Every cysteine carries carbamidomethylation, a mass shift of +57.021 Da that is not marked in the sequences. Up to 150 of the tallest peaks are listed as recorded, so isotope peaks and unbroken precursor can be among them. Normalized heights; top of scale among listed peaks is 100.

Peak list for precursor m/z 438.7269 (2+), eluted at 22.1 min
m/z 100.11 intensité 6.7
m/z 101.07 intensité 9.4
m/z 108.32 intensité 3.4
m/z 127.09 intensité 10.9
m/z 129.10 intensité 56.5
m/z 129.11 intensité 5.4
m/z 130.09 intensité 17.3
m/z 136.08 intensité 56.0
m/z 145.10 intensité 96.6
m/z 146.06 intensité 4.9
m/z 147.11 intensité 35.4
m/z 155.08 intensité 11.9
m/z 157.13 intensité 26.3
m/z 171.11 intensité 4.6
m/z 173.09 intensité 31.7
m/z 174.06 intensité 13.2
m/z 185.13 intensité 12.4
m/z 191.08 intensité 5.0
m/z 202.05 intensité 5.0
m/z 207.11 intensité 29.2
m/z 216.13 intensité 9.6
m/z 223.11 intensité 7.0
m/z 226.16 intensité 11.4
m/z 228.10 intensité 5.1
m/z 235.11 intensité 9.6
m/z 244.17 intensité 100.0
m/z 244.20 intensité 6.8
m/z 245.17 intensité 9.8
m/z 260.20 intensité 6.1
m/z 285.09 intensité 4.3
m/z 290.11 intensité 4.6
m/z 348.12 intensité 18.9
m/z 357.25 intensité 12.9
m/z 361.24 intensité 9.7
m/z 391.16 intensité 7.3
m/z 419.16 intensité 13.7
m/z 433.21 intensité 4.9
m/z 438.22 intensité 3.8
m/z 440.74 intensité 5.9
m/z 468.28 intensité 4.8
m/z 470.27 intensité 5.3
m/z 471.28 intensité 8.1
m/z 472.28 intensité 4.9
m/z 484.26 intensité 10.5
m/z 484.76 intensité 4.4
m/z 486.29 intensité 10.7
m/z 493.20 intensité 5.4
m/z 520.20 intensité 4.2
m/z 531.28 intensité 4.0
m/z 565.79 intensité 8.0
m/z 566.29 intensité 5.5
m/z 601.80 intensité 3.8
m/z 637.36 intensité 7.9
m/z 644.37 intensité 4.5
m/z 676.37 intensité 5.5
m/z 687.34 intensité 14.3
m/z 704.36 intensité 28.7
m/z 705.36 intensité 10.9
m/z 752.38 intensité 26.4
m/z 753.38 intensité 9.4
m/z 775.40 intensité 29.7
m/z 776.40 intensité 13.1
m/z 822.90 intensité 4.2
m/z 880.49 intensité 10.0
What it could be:
* TAW(diox)ELPK | highly likely
Modified residues: dioxidation on W3
Precursor error: +0.4 ppm
Protein match: Mitogen-activated protein kinase 13 (MAPK13, O15264)
Organism: Homo sapiens
Observed mass: 875.439 Da
Assignments: y(1)-H2O+ = 129.10 | y(1)-NH3+ = 130.09 | a(2)+ = 145.10 | y(1)+ = 147.11 | b(2)-H2O+ = 155.08 | b(2)+ = 173.09 | y(2)-H2O+ = 226.16 | y(2)+ = 244.17 | y(2)+ isotope = 245.17 | internal AW(diox) = 290.11 | internal W(diox)E = 348.12 | y(3)+ = 357.25 | b(3)+ = 391.16 | internal AW(diox)E = 419.16 | y(4)-H2O+ = 468.28 | y(4)+ = 486.29 | b(4)+ = 520.20 | y(5)-NH3+ = 687.34 | y(5)+ = 704.36 | y(5)+ isotope = 705.36 | y(6)+ = 775.40 | y(6)+ isotope = 776.40

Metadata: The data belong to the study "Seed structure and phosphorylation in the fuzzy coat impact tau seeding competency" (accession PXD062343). Sample organism: Homo sapiens. Sample conditions: treatment: GSK3 beta kinase. The digest was prepared with trypsin. Mass spectrometer Orbitrap Exploris 480, fragmentation HCD.